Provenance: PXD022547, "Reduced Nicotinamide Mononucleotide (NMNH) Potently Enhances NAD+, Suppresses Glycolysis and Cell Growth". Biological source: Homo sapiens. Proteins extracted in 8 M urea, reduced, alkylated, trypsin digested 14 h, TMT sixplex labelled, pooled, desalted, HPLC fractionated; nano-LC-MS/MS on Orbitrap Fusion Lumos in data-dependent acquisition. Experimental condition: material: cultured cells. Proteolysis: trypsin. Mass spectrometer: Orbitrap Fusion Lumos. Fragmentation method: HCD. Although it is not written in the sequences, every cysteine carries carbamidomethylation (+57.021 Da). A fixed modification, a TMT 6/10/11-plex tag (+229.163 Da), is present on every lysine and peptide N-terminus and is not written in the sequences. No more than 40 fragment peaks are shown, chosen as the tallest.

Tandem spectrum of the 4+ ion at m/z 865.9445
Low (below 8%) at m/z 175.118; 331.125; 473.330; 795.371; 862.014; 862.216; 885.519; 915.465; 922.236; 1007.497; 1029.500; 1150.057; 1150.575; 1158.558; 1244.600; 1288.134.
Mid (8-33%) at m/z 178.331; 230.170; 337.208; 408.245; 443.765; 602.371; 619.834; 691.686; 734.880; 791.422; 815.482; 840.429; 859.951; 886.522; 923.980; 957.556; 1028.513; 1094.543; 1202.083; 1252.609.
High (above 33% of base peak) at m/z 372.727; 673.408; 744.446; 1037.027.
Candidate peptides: {"VTTAAAAAATSQDPEQHLTELREPAPGTNQR": 0.99}
Modified residues: only the fixed ones; Precursor error: -1.6 ppm; Explained intensity: 71%; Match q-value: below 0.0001; Protein match: COP9 signalosome complex subunit 7a (COPS7A, Q9UBW8); Residues: 222-252; Measured neutral mass: 3459.749 Da; Residues the ladder does not order: V1-A4, S11-Q12, P14-E15, T19-E20, L21-E23, P24-Q30
Peaks accounted for:
| m/z | ion |
|---|---|
| 175.12 | y1 |
| 840.43 | y8 |
| 619.83 | y11++ |
| 734.88 | y13++ |
| 791.42 | y14++ |
| 859.95 | y15++ |
| 923.98 | y16++ |
| 1037.03 | y18++ |
| 691.69 | y18+++ |
| 1094.54 | y19++ |
| 1202.08 | y21++ |
| 1252.61 | y22++ |
| 1288.13 | y23++ |
| 602.37 | b4 |
| 673.41 | b5 |
| 744.45 | b6 |
| 815.48 | b7 |
| 886.52 | b8 |
| 957.56 | b9 |
| 915.47 | y16-NH3++ |
| 1028.51 | y18-NH3++ |
| 1150.06 | y20-NH3++ |
| 331.13 | internal-SQD |
| 230.17 | intact tag |